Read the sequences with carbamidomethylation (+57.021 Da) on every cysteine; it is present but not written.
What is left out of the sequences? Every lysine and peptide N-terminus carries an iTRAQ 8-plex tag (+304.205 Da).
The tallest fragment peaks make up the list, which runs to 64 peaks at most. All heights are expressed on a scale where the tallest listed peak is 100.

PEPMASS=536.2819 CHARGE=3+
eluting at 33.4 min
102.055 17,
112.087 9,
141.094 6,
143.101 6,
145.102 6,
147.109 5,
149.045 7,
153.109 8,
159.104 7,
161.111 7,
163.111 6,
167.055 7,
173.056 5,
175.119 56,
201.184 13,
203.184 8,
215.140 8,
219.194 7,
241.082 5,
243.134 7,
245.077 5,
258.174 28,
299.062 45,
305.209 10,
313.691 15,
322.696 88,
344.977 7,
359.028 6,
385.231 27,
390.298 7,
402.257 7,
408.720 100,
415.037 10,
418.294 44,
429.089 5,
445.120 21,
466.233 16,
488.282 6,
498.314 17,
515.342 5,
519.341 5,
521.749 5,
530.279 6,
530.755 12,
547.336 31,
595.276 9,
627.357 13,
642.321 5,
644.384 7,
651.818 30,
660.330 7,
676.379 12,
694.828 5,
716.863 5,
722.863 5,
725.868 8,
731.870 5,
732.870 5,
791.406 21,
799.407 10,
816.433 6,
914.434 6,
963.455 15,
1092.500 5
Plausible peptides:
1. LEEDGDELARR (confident, 99%)
Elemental formula: C59[13C]7H111N20[15N]O25
Theoretical neutral mass: 1605.8265 Da
Precursor error: -1.6 ppm
Stretches of unproven order: G5-D6, A9-R10
Peak identities:
102.055 17 = imm. E,
112.087 9 = imm. R-NH3,
141.094 6 = unassigned,
143.101 6 = unassigned,
145.102 6 = unassigned,
147.109 5 = unassigned,
149.045 7 = unassigned,
153.109 8 = unassigned,
159.104 7 = unassigned,
161.111 7 = unassigned,
163.111 6 = unassigned,
167.055 7 = unassigned,
173.056 5 = int(DG),
175.119 56 = y1,
201.184 13 = unassigned,
203.184 8 = unassigned,
215.140 8 = int(EL-CO),
219.194 7 = unassigned,
241.082 5 = unassigned,
243.134 7 = int(EL),
245.077 5 = int(ED),
258.174 28 = y4(2+),
299.062 45 = unassigned,
305.209 10 = cleaved tag,
313.691 15 = y5-H2O(2+),
322.696 88 = y5(2+),
344.977 7 = unassigned,
359.028 6 = unassigned,
385.231 27 = y3-NH3,
390.298 7 = a1,
402.257 7 = y3,
408.720 100 = y7(2+),
415.037 10 = unassigned,
418.294 44 = b1,
429.089 5 = unassigned,
445.120 21 = unassigned,
466.233 16 = y8(2+),
488.282 6 = unassigned,
498.314 17 = y4-NH3,
515.342 5 = y4,
519.341 5 = a2,
521.749 5 = y9-H2O(2+),
530.279 6 = prec-H2O(3+),
530.755 12 = y9(2+),
547.336 31 = b2,
595.276 9 = y10(2+),
627.357 13 = y5-NH3,
642.321 5 = unassigned,
644.384 7 = y5,
651.818 30 = unassigned,
660.330 7 = unassigned,
676.379 12 = b3,
694.828 5 = unassigned,
716.863 5 = b10(2+),
722.863 5 = unassigned,
725.868 8 = unassigned,
731.870 5 = unassigned,
732.870 5 = unassigned,
791.406 21 = b4,
799.407 10 = y7-NH3,
816.433 6 = y7,
914.434 6 = y8-NH3,
963.455 15 = b6,
1092.500 5 = b7

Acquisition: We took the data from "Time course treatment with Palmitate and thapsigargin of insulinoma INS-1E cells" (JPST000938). Source organism: Rattus rattus. Conditions of this sample: material: INS-1E insulinoma cells; strain: INS-1E. Digest: trypsin. Tandem mass spectra were obtained on LTQ Orbitrap Velos by means of HCD fragmentation.